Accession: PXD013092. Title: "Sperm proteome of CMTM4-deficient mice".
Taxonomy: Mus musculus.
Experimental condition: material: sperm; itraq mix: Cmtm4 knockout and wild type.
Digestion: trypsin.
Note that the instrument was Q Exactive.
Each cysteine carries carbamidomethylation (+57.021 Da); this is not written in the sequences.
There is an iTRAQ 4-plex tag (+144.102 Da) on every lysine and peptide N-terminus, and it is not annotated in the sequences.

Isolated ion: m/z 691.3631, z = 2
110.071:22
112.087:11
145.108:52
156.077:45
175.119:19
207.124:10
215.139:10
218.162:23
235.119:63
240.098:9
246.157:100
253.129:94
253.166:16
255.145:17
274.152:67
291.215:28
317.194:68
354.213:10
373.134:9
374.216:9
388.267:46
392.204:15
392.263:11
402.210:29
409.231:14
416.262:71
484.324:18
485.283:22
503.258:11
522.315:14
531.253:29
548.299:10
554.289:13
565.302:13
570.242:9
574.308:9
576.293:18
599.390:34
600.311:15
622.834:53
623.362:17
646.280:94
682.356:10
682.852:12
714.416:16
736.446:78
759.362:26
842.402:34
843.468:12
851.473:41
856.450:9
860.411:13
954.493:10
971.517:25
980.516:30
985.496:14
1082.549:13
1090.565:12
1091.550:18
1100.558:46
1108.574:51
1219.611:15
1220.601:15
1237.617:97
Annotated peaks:
m/z 110.071: immonium H
m/z 112.087: immonium R-17
m/z 145.108: cleaved tag
m/z 156.077: y1
m/z 215.139: internal-LT
m/z 235.119: y2-18
m/z 246.157: a1
m/z 253.129: y2
m/z 274.152: b1
m/z 373.134: internal-QED
m/z 374.216: a2
m/z 392.204: y3-17
m/z 402.210: b2
m/z 409.231: y3
m/z 484.324: internal-LTLR
m/z 503.258: a3
m/z 522.315: y4
m/z 531.253: b3
m/z 565.302: b8(2+)
m/z 623.362: y5
m/z 646.280: b4
m/z 682.356: precursor-18(2+)
m/z 682.852: precursor-17(2+)
m/z 736.446: y6
m/z 759.362: b5
m/z 842.402: b6-18
m/z 851.473: y7
m/z 860.411: b6
m/z 980.516: y8
m/z 1090.565: y9-18
m/z 1091.550: y9-17
m/z 1108.574: y9
First choice: EQEDLTLRPH - near certain
Modifications: only the fixed ones
Elemental formula: C56[13C]3H96N17[15N]O20
Calculated mass: 1380.7119 Da
Matched intensity: 58%
Backbone bonds with an ion: 9 of 9
Peptide ends: one end was not made by the enzyme